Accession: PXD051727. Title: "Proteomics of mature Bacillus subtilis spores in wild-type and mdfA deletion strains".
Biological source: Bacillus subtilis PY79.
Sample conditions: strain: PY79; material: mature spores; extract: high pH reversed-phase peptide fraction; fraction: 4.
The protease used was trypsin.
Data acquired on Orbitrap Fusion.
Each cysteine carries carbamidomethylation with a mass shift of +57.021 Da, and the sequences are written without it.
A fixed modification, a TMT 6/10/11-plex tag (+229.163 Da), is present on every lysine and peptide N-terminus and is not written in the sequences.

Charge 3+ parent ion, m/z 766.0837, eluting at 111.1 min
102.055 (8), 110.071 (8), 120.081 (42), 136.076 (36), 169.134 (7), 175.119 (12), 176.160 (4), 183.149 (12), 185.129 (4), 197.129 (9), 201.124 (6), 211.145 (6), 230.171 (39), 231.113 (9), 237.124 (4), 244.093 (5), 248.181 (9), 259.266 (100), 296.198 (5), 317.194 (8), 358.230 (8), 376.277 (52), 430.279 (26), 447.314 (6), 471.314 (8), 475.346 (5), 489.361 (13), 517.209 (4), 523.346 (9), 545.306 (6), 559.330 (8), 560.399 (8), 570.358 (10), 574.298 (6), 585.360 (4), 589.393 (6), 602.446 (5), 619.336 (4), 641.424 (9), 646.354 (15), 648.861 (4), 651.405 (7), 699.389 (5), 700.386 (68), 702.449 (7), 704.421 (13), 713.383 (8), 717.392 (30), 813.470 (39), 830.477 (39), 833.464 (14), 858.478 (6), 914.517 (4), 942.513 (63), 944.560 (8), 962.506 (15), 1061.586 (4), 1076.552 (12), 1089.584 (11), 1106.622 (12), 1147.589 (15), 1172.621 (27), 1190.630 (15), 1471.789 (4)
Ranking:
#1 QINDLEFTYIIATDLAAR 99%
Modifications: only the fixed ones; Calculated mass: 2295.2314 Da; Precursor error: -0.9 ppm; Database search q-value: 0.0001; From protein: DEAD-box ATP-dependent RNA helicase CshB (cshB, P54475); Residues: 290-307; Taxon: Bacillus subtilis; Stretches of unproven order: Y9-I10
Peak identities:
102.055: Imm-E
120.081: Imm-F
136.076: Imm-Y
175.119: y1
185.129: internal-IA
230.171: intact tag
317.194: y3
358.230: b1
430.279: y4
471.314: b2
545.306: y5
585.360: b3
646.354: y6
700.386: b4
717.392: y7
813.470: b5
830.477: y8
914.517: a6
942.513: b6
1061.586: a7
1089.584: b7
1106.622: y10
1172.621: b8-H2O
1190.630: b8